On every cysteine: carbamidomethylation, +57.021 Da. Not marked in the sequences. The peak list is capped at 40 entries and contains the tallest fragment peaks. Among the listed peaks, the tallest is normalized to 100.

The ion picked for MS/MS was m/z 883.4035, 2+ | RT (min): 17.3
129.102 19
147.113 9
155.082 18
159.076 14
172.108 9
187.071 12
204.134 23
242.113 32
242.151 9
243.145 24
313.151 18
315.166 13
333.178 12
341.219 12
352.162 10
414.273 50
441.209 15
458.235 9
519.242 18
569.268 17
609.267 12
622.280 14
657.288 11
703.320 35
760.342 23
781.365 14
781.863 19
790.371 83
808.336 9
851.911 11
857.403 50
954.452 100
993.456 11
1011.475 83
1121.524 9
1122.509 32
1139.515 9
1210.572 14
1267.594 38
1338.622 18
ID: GEPGSAGAQGPPGPSGEEGK (0.99)
Modified residues: none; Calculated mass: 1764.7915 Da; Matched intensity: 79%; From protein: Collagen alpha-2(I) chain (COL1A2, O46392); Residues: 361-380; Taxon: Canis lupus; Precursor neutral mass: 1764.792 Da
Fragment annotation: y1 at 147.113; y2 at 204.134; y3 at 333.178; y5 at 519.242; y7 at 703.320; y8 at 760.342; y9 at 857.403; y10 at 954.452; y11 at 1011.475; y13 at 1210.572; y14 at 1267.594; y15 at 1338.622; y18++ at 790.371; b2 at 187.071; y1-H2O at 129.102; y3-H2O at 315.166; y11-H2O at 993.456; y12-H2O at 1121.524; y12-NH3 at 1122.509; y18-H2O++ at 781.365; y18-NH3++ at 781.863; b8-H2O at 609.267; a2 at 159.076; PG internal at 155.082; PGS internal at 242.113; PGSA internal at 313.151; PGSAGA internal at 441.209

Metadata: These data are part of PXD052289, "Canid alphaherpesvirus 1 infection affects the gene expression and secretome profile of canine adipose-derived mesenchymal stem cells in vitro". Species of origin: Canis lupus familiaris. Sample conditions: material: secretome (conditioned medium) of adipose-derived mesenchymal stem cells; medium: DMEM low glucose. The proteins underwent trypsin digestion. The instrument was Q Exactive Plus.